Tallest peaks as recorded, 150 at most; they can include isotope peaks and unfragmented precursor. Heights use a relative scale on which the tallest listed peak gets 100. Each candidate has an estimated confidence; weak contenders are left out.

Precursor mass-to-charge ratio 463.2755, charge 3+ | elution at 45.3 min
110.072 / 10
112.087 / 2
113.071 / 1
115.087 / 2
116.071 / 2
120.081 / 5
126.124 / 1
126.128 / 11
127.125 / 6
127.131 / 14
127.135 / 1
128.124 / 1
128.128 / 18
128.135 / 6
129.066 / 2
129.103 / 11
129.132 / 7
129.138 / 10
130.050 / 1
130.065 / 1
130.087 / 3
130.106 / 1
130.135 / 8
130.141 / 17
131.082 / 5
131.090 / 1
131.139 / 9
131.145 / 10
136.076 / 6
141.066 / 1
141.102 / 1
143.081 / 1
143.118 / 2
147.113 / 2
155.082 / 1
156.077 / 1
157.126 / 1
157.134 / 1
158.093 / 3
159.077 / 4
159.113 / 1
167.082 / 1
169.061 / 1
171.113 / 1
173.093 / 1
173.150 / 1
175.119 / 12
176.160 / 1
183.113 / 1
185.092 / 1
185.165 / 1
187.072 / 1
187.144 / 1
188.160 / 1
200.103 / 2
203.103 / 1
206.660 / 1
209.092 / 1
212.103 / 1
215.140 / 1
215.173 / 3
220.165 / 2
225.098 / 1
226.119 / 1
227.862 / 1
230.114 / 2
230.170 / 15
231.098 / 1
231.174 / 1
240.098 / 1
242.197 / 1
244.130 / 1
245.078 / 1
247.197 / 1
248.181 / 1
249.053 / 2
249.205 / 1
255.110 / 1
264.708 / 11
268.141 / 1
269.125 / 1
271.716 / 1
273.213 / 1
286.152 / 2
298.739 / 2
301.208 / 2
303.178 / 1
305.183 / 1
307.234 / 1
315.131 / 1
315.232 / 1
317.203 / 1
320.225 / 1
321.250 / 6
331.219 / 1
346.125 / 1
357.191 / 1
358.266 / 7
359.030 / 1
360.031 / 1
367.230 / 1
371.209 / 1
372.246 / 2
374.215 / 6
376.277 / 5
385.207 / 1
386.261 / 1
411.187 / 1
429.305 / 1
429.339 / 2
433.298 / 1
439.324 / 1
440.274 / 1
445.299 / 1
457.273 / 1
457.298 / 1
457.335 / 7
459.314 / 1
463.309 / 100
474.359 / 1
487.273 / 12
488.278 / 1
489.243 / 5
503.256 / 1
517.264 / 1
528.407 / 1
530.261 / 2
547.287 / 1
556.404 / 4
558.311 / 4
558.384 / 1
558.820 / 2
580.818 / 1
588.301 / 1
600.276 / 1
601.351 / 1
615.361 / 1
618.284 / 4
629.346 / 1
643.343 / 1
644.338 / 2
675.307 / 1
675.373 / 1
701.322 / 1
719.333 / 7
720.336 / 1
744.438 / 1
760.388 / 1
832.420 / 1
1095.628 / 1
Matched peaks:
175.119 → y1
303.178 → y2
374.215 → y3
489.243 → y4
618.284 → y5
719.333 → y6
832.420 → y7
457.335 → b2
556.404 → b3
158.093 → y1-NH3
286.152 → y2-NH3
357.191 → y3-NH3
600.276 → y5-H2O
701.322 → y6-H2O
439.324 → b2-H2O
220.165 → b2-H2O++
429.339 → a2
528.407 → a3
457.273 → precursor-H2O+++
315.131 → internal DAQ
346.125 → internal TED
112.087 → Imm-R-NH3
230.170 → tag ion
126.124 → tag reporter
126.128 → tag reporter
127.125 → tag reporter
127.131 → tag reporter
127.135 → tag reporter
128.124 → tag reporter
128.128 → tag reporter
128.135 → tag reporter
129.132 → tag reporter
129.138 → tag reporter
130.135 → tag reporter
130.141 → tag reporter
131.139 → tag reporter
131.145 → tag reporter
231.174 → tag ion isotope
720.336 → y6 isotope
Leading candidate: K[+229.1629]VVITEDAQR
Confidence: moderate, 70%
Also possible: [+229.1629]-KVVITEDAQR [very weak, 25%]
The site of the modification is ambiguous.
From protein: LD21953p (Rab35, Q9W5X0)
Position in protein: 128-137
Taxon: Drosophila melanogaster
Precursor neutral mass: 1386.805 Da

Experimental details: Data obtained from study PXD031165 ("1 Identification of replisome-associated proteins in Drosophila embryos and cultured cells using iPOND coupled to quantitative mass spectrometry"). The sample comes from Drosophila melanogaster. Cleaved with trypsin. Fragmentation type: HCD.